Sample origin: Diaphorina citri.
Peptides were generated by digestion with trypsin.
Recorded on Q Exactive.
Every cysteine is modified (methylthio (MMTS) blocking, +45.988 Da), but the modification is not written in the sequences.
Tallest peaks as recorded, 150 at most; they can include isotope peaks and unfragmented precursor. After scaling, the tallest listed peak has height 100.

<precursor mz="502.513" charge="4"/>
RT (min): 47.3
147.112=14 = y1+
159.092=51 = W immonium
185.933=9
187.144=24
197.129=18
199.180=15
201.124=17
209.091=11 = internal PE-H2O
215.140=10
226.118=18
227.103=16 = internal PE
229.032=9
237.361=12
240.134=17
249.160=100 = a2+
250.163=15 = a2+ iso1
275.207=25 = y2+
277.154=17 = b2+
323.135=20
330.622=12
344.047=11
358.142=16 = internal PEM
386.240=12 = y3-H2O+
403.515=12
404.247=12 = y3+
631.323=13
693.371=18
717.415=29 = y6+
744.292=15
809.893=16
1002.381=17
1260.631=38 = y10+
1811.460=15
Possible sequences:
- YLIDNKPEMWAELEKK (probable)
Mods: none | Calculated monoisotopic mass: 2006.0183 Da | Cleavages seen: 6 of 15 | Protein's organism: Diaphorina citri | Observed mass: 2006.023 Da | Order taken from the database: Y1-L2, I3-K6, P7-W10, A11-L13